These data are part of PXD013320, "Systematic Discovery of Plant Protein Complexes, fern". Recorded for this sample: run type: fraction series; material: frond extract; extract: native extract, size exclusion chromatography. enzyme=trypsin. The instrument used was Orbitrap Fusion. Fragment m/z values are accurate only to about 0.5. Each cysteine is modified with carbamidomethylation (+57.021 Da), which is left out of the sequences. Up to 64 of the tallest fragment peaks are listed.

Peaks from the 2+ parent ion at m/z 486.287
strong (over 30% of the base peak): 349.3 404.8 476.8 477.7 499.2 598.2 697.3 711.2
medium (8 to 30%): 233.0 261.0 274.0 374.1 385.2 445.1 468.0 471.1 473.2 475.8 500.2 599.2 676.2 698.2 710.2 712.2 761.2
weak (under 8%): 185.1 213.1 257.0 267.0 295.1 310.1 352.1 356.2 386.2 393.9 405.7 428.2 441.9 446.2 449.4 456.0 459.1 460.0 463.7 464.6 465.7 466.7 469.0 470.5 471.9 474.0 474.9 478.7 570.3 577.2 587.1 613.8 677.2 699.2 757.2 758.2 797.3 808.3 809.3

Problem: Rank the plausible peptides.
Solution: YPLVNPLR (99%)

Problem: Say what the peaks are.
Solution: 404.8 y7++, 711.2 y6+, 476.8 precursor-H2O++, 499.2 y4+, 598.2 y5+, 712.2 y6+ iso1, 473.2 b4+, 261.0 b2+, 385.2 y3+, 233.0 a2+, 374.1 b3+, 599.2 y5+ iso1, 445.1 a4+, 500.2 y4+ iso1, 474.0 b4+ iso1, 587.1 b5+, 386.2 y3+ iso1

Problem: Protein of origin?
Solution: V-type proton ATPase subunit C (KP509_20G066700, A0A8T2SJE8), residues 112 to 119.